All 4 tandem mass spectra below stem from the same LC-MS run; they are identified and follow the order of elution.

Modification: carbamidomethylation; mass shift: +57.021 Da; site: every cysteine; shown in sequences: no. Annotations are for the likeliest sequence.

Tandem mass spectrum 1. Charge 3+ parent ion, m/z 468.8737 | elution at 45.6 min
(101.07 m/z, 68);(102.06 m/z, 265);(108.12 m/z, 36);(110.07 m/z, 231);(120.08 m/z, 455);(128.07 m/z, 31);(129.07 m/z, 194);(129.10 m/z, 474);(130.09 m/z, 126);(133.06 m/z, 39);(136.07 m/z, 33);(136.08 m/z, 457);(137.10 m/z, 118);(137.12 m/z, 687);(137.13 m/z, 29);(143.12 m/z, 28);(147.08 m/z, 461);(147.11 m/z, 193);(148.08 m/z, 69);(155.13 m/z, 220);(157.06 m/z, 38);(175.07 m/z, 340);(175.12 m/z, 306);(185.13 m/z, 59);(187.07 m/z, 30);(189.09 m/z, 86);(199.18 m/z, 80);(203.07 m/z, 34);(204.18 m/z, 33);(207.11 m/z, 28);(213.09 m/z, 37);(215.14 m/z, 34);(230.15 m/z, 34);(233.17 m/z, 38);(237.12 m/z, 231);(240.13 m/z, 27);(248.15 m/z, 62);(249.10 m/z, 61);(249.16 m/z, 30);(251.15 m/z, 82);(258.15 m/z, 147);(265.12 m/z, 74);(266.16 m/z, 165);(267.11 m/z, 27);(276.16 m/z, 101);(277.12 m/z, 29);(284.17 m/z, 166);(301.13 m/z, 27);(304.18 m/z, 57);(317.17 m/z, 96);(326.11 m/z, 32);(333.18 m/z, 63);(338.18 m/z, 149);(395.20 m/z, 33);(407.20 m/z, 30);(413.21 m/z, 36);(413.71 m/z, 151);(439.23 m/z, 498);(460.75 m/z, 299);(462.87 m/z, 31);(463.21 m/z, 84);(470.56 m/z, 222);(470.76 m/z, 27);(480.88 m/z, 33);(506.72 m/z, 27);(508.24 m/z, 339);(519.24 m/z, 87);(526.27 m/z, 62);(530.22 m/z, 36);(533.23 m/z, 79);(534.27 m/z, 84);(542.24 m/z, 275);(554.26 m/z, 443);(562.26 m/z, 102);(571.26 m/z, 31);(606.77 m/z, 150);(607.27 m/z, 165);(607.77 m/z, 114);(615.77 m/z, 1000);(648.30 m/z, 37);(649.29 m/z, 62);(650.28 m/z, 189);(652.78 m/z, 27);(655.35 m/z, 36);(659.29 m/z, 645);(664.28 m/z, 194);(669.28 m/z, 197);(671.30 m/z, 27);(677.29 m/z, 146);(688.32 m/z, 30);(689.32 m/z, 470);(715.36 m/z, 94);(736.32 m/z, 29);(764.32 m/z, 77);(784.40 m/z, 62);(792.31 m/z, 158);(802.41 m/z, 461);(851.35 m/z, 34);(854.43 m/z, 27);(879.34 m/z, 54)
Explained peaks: 102.06 imm E, 120.08 imm F, 136.08 imm Y, 147.08 a2, 157.06 b2-H2O, 175.07 b2, 175.12 y1, 237.12 int TY-CO, 265.12 int TY, 304.18 int FR, 338.18 y2, 439.23 y3, 462.87 precursor-H2O^3, 530.22 int REED, 533.23 y8-H2O^2, 542.24 y8^2, 554.26 y4, 562.26 int FREE, 606.77 y9-H2O^2, 607.27 y9-H2O^2 iso1, 615.77 y9^2, 650.28 y10-H2O^2, 659.29 y10^2, 669.28 y5, 736.32 b6, 851.35 b7
Proposed sequence: SSFREEDN(deam)TYR
Estimated confidence: 0.99
Precursor mass error: +2.8 ppm
Protein: AP-1 complex subunit gamma-1 (AP1G1, O43747)
Protein positions: 36-46

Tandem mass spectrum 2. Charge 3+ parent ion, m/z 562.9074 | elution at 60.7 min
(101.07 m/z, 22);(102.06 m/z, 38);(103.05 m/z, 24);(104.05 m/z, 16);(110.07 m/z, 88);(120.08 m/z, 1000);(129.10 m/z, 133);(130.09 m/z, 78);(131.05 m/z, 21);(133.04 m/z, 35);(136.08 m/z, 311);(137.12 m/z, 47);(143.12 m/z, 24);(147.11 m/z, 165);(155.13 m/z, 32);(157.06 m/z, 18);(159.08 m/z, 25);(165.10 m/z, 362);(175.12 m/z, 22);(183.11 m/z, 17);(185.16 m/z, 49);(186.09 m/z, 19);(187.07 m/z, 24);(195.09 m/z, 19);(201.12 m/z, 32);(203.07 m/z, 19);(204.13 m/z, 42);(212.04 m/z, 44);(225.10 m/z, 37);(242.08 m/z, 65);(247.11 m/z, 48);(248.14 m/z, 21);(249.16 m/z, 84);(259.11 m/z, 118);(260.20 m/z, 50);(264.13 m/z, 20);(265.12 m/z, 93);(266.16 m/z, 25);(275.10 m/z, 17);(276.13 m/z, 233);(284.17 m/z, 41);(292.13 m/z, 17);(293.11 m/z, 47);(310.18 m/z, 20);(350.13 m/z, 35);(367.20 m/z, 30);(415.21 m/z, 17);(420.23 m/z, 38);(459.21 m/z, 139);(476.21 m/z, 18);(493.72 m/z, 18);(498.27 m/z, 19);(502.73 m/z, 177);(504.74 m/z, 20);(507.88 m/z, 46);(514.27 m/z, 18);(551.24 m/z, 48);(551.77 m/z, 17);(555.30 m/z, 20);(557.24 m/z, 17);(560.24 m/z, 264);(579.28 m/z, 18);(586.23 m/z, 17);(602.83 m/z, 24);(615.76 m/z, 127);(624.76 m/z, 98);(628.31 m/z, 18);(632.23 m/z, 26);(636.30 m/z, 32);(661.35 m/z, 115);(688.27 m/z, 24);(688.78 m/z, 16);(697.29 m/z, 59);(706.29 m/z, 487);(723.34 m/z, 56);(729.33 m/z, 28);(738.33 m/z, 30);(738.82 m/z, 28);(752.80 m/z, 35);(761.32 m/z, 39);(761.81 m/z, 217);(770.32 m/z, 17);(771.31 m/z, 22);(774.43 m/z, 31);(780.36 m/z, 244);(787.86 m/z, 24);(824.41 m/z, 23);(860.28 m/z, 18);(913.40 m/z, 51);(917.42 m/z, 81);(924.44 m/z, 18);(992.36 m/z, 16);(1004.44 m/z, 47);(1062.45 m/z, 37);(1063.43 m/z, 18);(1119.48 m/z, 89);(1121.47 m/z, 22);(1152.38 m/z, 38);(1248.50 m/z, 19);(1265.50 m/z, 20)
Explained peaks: 101.07 imm Q, 102.06 imm E, 110.07 imm H, 120.08 imm F, 129.10 y1-H2O, 130.09 y1-NH3, 133.04 imm C(cam), 136.08 imm Y, 147.11 y1, 195.09 int HG, 203.07 int N(deam)S, 225.10 int SH, 248.14 a2, 259.11 b2-NH3, 260.20 y2, 265.12 int YE-CO, 275.10 int YE-H2O, 276.13 b2, 292.13 int QY, 293.11 int YE, 420.23 y3, 459.21 y8^2, 493.72 y9-H2O^2, 502.73 y9^2, 551.24 y10-H2O^2, 557.24 precursor-NH3^3, 560.24 y10^2, 615.76 y11-H2O^2, 624.76 y11^2, 636.30 y5, 697.29 y12-H2O^2, 706.29 y12^2, 723.34 y6, 761.32 y13-H2O^2, 770.32 y13^2, 780.36 y7, 917.42 y8, 1004.44 y9, 1119.48 y10
Proposed sequence: FQYEN(deam)SHGSSECIK
Estimated confidence: 0.99
Precursor mass error: +0.7 ppm
Protein: Rho GTPase-activating protein 28 (ARHGAP28, Q9P2N2)
Protein positions: 672-685

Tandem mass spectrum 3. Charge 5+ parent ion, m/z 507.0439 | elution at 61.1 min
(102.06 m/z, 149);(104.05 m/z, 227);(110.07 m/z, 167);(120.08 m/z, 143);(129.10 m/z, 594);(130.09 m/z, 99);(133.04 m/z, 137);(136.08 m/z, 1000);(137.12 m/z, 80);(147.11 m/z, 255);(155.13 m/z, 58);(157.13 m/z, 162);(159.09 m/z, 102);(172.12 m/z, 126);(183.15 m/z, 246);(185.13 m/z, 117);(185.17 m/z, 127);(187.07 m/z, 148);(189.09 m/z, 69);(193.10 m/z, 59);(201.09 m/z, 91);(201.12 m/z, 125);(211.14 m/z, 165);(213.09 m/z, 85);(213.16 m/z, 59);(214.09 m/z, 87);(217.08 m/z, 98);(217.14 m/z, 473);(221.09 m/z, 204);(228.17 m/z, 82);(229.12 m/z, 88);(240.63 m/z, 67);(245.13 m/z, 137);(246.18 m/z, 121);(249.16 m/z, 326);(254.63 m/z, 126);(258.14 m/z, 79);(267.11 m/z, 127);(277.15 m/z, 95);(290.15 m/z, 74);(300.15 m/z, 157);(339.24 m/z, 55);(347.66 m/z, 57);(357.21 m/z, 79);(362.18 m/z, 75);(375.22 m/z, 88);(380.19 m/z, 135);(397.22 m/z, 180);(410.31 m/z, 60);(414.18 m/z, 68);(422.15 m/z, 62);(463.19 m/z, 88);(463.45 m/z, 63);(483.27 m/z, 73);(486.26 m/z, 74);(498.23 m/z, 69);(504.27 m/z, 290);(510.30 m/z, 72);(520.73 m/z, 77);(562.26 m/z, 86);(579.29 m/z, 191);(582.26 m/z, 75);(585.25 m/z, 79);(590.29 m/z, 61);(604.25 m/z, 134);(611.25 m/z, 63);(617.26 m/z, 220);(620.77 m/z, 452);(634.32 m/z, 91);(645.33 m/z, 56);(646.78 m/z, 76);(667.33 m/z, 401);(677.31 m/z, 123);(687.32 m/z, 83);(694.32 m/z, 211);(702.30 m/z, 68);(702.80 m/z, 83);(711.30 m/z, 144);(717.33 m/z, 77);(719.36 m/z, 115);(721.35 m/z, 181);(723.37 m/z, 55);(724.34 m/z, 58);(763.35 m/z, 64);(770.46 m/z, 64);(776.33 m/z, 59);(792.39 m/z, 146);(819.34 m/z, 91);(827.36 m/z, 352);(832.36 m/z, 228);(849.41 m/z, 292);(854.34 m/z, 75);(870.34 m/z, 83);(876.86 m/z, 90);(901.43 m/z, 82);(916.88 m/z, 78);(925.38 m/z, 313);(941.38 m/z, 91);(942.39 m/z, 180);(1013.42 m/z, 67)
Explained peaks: 102.06 imm E, 104.05 imm M, 110.07 imm H, 129.10 y1-H2O, 130.09 y1-NH3, 147.11 y1, 217.14 a2, 245.13 b2, 258.14 y2-NH3, 339.24 int KPL, 483.27 y4, 582.26 y10^2, 617.26 y16^3, 646.78 y11^2, 687.32 y18^3, 702.30 y12-H2O^2, 702.80 y12-NH3^2, 711.30 y12^2, 819.34 y14^2, 876.86 y15^2, 916.88 y16-NH3^2, 925.38 y16^2
Proposed sequence: MLVKPLPDSEEEGHDNQEAHQK
Estimated confidence: 0.90
Precursor mass error: +2.9 ppm
Protein: Nuclear receptor coactivator 2 (NCOA2, Q15596)
Protein positions: 202-223
Likely interfering peptide: YGASWTAEK (2+), giving 221.09 b2, 634.32 y5, 721.35 y6, 792.39 y7, 849.41 y8

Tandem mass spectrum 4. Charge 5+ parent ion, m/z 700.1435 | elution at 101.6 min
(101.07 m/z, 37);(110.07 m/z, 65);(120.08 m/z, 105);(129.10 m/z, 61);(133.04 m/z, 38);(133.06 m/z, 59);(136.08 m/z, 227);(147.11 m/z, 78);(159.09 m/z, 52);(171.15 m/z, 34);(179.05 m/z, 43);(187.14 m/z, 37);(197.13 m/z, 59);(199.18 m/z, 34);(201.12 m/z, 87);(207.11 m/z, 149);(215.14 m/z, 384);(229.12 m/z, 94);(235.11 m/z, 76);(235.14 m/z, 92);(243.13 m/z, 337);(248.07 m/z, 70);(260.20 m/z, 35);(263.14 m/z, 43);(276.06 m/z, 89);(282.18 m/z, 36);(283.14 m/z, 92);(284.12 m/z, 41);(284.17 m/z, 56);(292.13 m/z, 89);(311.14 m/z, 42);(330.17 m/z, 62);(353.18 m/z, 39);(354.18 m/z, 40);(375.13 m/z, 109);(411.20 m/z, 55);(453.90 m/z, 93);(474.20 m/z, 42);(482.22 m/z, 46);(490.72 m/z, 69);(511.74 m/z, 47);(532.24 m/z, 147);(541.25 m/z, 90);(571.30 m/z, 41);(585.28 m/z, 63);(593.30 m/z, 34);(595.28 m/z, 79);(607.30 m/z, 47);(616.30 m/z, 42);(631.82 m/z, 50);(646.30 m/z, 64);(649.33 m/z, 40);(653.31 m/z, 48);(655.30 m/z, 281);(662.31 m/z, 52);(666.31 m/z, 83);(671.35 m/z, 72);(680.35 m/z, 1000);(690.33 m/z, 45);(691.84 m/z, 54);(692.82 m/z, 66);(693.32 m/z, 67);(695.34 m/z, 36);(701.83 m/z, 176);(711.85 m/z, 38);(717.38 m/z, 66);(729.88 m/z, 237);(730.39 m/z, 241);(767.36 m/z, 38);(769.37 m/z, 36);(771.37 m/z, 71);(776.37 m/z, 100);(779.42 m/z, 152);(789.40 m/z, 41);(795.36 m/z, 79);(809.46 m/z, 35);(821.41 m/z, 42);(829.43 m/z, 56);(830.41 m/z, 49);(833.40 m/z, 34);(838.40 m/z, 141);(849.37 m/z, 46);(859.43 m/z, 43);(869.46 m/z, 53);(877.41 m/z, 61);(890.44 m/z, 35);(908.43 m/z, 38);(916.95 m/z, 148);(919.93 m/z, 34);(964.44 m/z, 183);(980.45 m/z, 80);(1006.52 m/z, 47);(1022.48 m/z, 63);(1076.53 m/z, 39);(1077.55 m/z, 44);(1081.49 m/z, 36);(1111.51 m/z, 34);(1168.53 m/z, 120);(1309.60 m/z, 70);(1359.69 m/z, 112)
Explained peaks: 101.07 imm Q, 110.07 imm H, 129.10 y1-H2O, 133.04 imm C(cam), 147.11 y1, 159.09 imm W, 215.14 a2, 243.13 b2, 283.14 int PGQ, 284.17 y2, 330.17 int TLD, 354.18 int PGQA, 375.13 int N(deam)CV, 453.90 y12^3, 474.20 int N(deam)CVV, 571.30 y4, 595.28 int PSSSHV, 631.82 y11^2, 649.33 y17^3, 653.31 b13-H2O^2, 662.31 b13^2, 671.35 y12-H2O^2, 680.35 y12^2, 729.88 y13^2, 730.39 y13^2 iso1, 767.36 b15-H2O^2, 776.37 b15^2, 779.42 y14^2, 859.43 y15^2, 869.46 y7, 916.95 y16^2, 1006.52 y8, 1022.48 y18-NH3^2, 1077.55 y9, 1359.69 y12
Proposed sequence: IEPSSSHVAEGQTLDLN(deam)CVVPGQAHAQVTWHK
Estimated confidence: 0.95
Precursor mass error: -0.9 ppm
Protein: Basement membrane-specific heparan sulfate proteoglycan core protein (HSPG2, P98160)
Protein positions: 2156-2187

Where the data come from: The sample derives from Homo sapiens. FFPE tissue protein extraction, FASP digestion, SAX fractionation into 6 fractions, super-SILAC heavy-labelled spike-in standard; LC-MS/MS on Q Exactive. Experimental condition: material: prostate tissue, FFPE radical prostatectomy; extract: whole cell protein extract, FASP digest; method: super-SILAC spike-in, SAX fractionation, Q Exactive. Proteins were digested with trypsin. MS/MS fragmentation: HCD.